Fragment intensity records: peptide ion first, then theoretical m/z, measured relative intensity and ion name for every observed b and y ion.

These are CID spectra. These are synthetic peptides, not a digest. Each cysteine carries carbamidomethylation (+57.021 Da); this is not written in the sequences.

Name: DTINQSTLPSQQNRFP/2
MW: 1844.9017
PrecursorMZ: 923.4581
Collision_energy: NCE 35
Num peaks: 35
263.139 1 y2
330.166 1 b3
419.240 2 y3
444.209 1 b4
487.246 1 y8 2+
533.283 4 y4
572.267 3 b5
594.312 1 y10 2+
659.299 3 b6
661.342 5 y5
701.857 4 y12 2+
758.879 9 y13 2+
760.347 3 b7
789.400 3 y6
792.392 9 b14 2+
815.421 4 y14 2+
865.926 65 b15 2+
865.945 65 y15 2+
873.431 28 b8
876.432 3 y7
970.484 1 b9
973.485 100 y8
1057.516 1 b10
1086.569 12 y9
1185.575 2 b11
1187.617 6 y10
1274.649 7 y11
1313.633 3 b12
1402.707 2 y12
1427.676 2 b13
1516.750 1 y13
1583.777 3 b14
1629.834 1 y14
1730.846 1 b15
1730.882 1 y15

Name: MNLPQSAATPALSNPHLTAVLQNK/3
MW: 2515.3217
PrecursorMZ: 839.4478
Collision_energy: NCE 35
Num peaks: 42
246.091 9 b2
261.156 1 y2
359.175 25 b3
389.214 1 y3
456.228 2 b4
502.298 5 y4
512.301 1 y9 2+
560.827 7 y10 2+
584.286 6 b5
601.367 1 y5
617.849 1 y11 2+
671.318 7 b6
672.404 4 y6
717.907 11 y13 2+
742.355 20 b7
753.425 5 y14 2+
773.452 6 y7
801.952 77 y15 2+
813.392 18 b8
815.904 5 b16 2+
852.476 54 y16 2+
872.446 2 b17 2+
886.536 2 y8
887.994 100 y17 2+
914.440 12 b9
923.513 37 y18 2+
958.488 8 b19 2+
967.029 52 y19 2+
1008.023 1 b20 2+
1023.595 3 y9
1064.565 3 b21 2+
1082.530 2 b11
1120.647 10 y10
1128.594 5 b22 2+
1185.615 3 b23 2+
1193.148 3 y23 2+
1195.614 3 b12
1234.690 1 y11
1282.646 1 b13
1396.689 1 b14
1434.806 1 y13
1602.896 2 y15

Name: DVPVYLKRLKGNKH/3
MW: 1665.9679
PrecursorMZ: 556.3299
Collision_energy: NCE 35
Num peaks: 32
156.077 1 y1
215.103 3 b2
228.122 1 y4 2+
284.172 1 y2
292.169 1 y5 2+
312.155 1 b3
398.215 1 y3
408.237 2 b7 2+
411.224 1 b4
455.236 3 y4
490.809 4 y8 2+
542.829 50 b9 2+
547.351 26 y9 2+
574.287 1 b5
583.331 1 y5
606.877 2 b10 2+
628.883 6 y10 2+
635.388 10 b11 2+
678.417 6 y11 2+
687.371 2 b6
692.409 5 b12 2+
696.415 2 y6
726.944 75 y12 2+
756.456 100 b13 2+
776.478 1 y13 2+
815.466 1 b7
852.516 1 y7
971.567 1 b8
980.611 1 y8
1084.651 1 b9
1212.746 1 b10
1269.768 1 b11

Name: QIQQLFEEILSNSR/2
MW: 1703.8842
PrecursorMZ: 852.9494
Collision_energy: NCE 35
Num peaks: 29
242.150 1 b2
262.151 4 y2
370.208 6 b3
376.194 17 y3
409.722 1 y7 2+
463.226 100 y4
474.243 1 y8 2+
498.267 4 b4
576.310 68 y5
604.320 1 y10 2+
611.351 13 b5
689.394 26 y6
732.378 15 y12 2+
758.420 11 b6
788.920 1 y13 2+
818.437 32 y7
887.462 7 b7
947.479 50 y8
1016.505 12 b8
1094.548 84 y9
1129.589 31 b9
1207.632 26 y10
1242.673 40 b10
1329.705 7 b11
1335.690 17 y11
1443.748 2 b12
1463.749 15 y12
1530.780 2 b13
1576.833 1 y13

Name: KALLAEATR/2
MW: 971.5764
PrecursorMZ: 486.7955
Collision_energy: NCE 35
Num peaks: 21
175.119 7 y1
200.139 8 b2
249.176 1 b5 2+
274.145 1 y5 2+
276.167 5 y2
313.223 12 b3
330.687 1 y6 2+
347.204 17 y3
349.216 2 b7 2+
387.229 4 y7 2+
422.748 15 y8 2+
426.307 27 b4
476.246 26 y4
497.345 10 b5
547.283 87 y5
626.387 8 b6
660.367 65 y6
697.424 4 b7
773.452 85 y7
798.472 4 b8
844.489 100 y8

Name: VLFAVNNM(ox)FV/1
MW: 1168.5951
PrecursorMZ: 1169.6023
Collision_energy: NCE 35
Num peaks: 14
360.228 1 b3
412.190 6 y3
431.265 7 b4
526.233 10 y4
530.334 14 b5
640.276 61 y5
644.377 16 b6
739.344 44 y6
758.420 23 b7
810.381 36 y7
905.455 72 b8
957.450 72 y8
1052.523 100 b9
1070.534 9 y9